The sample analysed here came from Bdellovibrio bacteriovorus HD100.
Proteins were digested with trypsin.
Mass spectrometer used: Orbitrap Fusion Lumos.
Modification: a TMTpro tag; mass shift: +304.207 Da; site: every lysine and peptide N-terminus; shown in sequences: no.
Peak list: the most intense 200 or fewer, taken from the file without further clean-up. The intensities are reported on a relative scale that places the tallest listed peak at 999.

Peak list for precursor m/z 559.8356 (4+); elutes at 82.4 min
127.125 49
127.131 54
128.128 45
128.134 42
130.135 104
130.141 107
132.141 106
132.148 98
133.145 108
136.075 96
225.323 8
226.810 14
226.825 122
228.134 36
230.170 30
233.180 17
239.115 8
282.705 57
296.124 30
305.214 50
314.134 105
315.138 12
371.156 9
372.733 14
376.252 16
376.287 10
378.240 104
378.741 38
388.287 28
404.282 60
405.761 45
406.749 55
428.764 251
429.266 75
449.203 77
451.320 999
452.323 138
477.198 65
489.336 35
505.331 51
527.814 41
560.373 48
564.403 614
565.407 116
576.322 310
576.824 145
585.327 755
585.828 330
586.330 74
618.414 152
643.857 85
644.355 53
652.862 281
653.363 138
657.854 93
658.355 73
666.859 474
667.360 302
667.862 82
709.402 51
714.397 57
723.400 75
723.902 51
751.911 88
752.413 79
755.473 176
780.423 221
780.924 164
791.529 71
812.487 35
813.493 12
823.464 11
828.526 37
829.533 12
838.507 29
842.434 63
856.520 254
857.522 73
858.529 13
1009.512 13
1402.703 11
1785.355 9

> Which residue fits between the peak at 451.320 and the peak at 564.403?
The two peaks differ by 113.083; this matches leucine or isoleucine (L/I), residue mass 113.084.

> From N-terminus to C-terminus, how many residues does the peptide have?
Residue count: 15.

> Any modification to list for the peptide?
No modifications to list.

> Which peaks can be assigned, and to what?
451.320 (y(1)), 564.403 (y(2)), 282.705 (y(2) 2+), 791.529 (y(5)), 404.282 (b(1)), 505.331 (b(2)), 618.414 (b(3)), 755.473 (b(4)), 378.240 (b(4) 2+), 856.520 (b(5)), 428.764 (b(5) 2+), 527.814 (b(7) 2+), 585.327 (b(8) 2+), 666.859 (b(9) 2+), 723.400 (b(10) 2+), 751.911 (b(11) 2+), 780.423 (b(12) 2+), 838.507 (b(5)-H2O), 576.322 (b(8)-H2O 2+), 657.854 (b(9)-H2O 2+), 714.397 (b(10)-H2O 2+), 376.287 (a(1)), 828.526 (a(5)), 228.134 (int. IGG), 239.115 (int. HT), 296.124 (int. PTD-H2O), 314.134 (int. PTD), 449.203 (int. DYIG), 477.198 (int. PTDY), 136.075 (imm. Y), 305.214 (intact tag), 127.125 (reporter ion), 127.131 (reporter ion), 128.128 (reporter ion), 128.134 (reporter ion), 130.135 (reporter ion), 130.141 (reporter ion), 132.141 (reporter ion), 132.148 (reporter ion), 133.145 (reporter ion), 315.138 (int. PTD 13C), 378.741 (b(4) 2+ 13C), 429.266 (b(5) 2+ 13C), 452.323 (y(1) 13C), 565.407 (y(2) 13C), 576.824 (b(8)-H2O 2+ 13C), 585.828 (b(8) 2+ 13C), 586.330 (b(8) 2+ 13C2), 658.355 (b(9)-H2O 2+ 13C), 667.360 (b(9) 2+ 13C), 667.862 (b(9) 2+ 13C2), 723.902 (b(10) 2+ 13C), 752.413 (b(11) 2+ 13C), 780.924 (b(12) 2+ 13C), 829.533 (a(5) 13C), 857.522 (b(5) 13C), 858.529 (b(5) 13C2)

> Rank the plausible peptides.
VTLHTPTDYIGGILK (secure, 99%)